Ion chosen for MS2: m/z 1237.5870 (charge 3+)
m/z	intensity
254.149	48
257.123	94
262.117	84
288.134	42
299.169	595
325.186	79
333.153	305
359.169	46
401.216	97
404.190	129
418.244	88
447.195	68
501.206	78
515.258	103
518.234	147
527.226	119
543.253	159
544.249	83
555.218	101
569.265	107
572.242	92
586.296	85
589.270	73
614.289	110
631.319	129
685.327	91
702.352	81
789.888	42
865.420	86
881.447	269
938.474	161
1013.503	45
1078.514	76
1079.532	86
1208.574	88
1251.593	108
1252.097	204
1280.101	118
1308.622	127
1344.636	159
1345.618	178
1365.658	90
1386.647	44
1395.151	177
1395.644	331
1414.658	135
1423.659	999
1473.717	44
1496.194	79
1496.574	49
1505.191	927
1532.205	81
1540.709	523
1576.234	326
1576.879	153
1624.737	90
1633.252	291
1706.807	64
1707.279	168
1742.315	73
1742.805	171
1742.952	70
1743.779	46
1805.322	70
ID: INAFNAAYGTE[Carbamidomethyl]SC[Carbamidomethyl]VMSFIVNRPSNEPGFYLER
Conf.: very low, 30%
Not ruled out: none of these [medium, 70%]
Observed mass: 3709.739 Da
Fragment assignments: 257.123 (int. NAA), 262.117 (int. FN), 299.169 (b3), 333.153 (int. NAF), 404.190 (int. AFNA), 447.195 (int. NAFN), 543.253 (b5-NH3), 614.289 (b6-NH3), 631.319 (b6), 685.327 (b7-NH3), 702.352 (b7), 789.888 (y13²⁺), 865.420 (b8), 881.447 (y7), 1251.593 (y21²⁺), 1252.097 (y21²⁺ M+1), 1308.622 (y11), 1344.636 (y22²⁺), 1386.647 (y23-NH3²⁺), 1395.151 (y23²⁺), 1395.644 (y23²⁺ M+1), 1414.658 (y24-H2O²⁺), 1423.659 (y24²⁺), 1496.194 (y25-H2O²⁺), 1505.191 (y25²⁺), 1532.205 (y26-NH3²⁺), 1540.709 (y26²⁺), 1576.234 (y27²⁺), 1624.737 (y28-NH3²⁺), 1633.252 (y28²⁺), 1706.807 (y29²⁺), 1742.315 (y30²⁺), 1742.805 (y30²⁺ M+1)

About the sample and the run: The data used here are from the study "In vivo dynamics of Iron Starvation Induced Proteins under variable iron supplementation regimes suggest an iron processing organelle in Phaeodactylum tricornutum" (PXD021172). Derived from Phaeodactylum tricornutum. Experimental condition: material: cells. Proteins were cut into peptides with trypsin. Spectra were acquired on Q Exactive Plus.